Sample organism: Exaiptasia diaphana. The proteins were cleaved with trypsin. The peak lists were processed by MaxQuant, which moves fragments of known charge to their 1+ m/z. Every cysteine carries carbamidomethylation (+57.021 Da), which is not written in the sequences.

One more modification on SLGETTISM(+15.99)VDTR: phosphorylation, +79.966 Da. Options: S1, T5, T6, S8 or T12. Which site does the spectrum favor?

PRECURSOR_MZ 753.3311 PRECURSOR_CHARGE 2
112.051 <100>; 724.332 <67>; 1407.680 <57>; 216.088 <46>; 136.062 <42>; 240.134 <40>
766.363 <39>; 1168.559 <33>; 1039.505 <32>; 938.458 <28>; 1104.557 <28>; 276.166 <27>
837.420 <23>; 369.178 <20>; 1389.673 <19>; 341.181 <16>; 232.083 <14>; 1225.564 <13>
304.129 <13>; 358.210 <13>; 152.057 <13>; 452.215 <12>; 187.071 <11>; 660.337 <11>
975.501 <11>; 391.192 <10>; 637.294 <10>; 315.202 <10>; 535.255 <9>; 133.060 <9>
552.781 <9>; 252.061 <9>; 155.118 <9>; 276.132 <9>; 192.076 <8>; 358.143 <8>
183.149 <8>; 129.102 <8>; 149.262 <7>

S1 is the site: S(+79.97)LGETTISM(+15.99)VDTR. S1, not T5, is consistent with y9 at 1039.505, y10 at 1168.559 and y11 at 1225.564. What is seen for y8 at 938.458, y9 at 1039.505 and y10 at 1168.559 fits S1 and does not fit T6. The site that agrees with y6 at 724.332, y9 at 1039.505 and y10 at 1168.559 is S1 and not S8.

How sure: 99%
Marked peaks: 240.134 -> b3-H3PO4; 276.166 -> y2; 369.178 -> b4-H3PO4; 391.192 -> y3; 637.294 -> y5; 724.332 -> y6; 837.420 -> y7; 938.458 -> y8; 975.501 -> y9-CH4SO; 1039.505 -> y9; 1104.557 -> y10-CH4SO; 1168.559 -> y10; 1225.564 -> y11